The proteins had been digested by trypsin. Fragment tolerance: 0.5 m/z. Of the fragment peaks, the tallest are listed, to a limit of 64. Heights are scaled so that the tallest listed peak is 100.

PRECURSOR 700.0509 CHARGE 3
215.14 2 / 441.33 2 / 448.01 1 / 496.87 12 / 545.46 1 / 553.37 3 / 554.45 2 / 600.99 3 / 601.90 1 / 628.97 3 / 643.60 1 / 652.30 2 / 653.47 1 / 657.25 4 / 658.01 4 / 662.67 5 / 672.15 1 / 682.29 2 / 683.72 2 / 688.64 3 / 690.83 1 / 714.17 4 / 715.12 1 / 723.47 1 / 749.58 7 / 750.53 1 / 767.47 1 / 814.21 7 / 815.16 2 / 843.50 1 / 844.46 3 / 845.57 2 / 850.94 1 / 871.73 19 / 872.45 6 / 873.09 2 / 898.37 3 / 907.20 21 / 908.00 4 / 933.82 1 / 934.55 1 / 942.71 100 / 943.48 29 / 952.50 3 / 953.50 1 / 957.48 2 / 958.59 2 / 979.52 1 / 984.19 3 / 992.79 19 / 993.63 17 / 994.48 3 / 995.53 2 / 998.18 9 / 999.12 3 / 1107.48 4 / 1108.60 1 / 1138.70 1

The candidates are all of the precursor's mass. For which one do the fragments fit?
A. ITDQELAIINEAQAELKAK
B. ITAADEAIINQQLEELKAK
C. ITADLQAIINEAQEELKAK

B, peptide ITAADEAIINQQLEELKAK.

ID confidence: confident
Fragment matches: 215.14 b2; 600.99 y10^2; 628.97 y17^3; 657.25 y11^2; 714.17 y12^2; 749.58 y13^2; 814.21 y14^2; 871.73 y15^2; 907.20 y16^2; 942.71 y17^2; 958.59 y8; 984.19 y18-18^2; 992.79 y18^2